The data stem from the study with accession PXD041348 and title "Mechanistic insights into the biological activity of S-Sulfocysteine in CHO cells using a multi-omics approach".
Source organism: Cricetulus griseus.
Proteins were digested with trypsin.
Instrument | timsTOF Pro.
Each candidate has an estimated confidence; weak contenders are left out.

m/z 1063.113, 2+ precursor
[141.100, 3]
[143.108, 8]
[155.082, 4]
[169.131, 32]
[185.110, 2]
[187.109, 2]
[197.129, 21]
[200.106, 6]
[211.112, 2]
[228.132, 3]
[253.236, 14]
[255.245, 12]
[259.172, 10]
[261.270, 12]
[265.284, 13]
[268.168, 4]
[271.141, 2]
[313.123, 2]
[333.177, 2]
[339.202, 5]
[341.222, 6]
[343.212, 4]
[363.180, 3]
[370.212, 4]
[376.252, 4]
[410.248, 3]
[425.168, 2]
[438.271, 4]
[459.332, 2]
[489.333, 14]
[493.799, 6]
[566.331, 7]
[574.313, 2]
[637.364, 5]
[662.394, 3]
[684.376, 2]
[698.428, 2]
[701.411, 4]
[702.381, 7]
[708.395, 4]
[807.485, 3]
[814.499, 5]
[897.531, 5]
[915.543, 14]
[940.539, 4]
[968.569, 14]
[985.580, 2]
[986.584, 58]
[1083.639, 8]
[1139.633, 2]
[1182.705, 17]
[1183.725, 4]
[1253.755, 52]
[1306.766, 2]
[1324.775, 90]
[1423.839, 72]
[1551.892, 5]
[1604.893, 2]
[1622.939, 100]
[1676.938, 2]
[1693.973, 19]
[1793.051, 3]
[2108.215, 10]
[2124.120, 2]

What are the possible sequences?
[+304.2071]-AIPDLTAPVAAVQAAVSNL (near certain, 99%)

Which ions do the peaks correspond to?
187.109 → int VS
197.129 → int PV
228.132 → y2-H2O
271.141 → int QAA
333.177 → y3
339.202 → int APVA
376.252 → b1
438.271 → int PVAAV
489.333 → b2
566.331 → int PVAAVQ
574.313 → y6
684.376 → y7-H2O
701.411 → b4
702.381 → y7
814.499 → b5
897.531 → b6-H2O
915.543 → b6
968.569 → b7-H2O
986.584 → b7
1083.639 → b8
1139.633 → y12
1182.705 → b9
1253.755 → b10
1306.766 → b11-H2O
1324.775 → b11
1423.839 → b12
1551.892 → b13
1622.939 → b14
1676.938 → b15-NH3
1693.973 → b15
1793.051 → b16

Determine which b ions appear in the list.
b1, b2, b4, b5, b6, b7, b8, b9, b10, b11, b12, b13, b14, b15 and b16.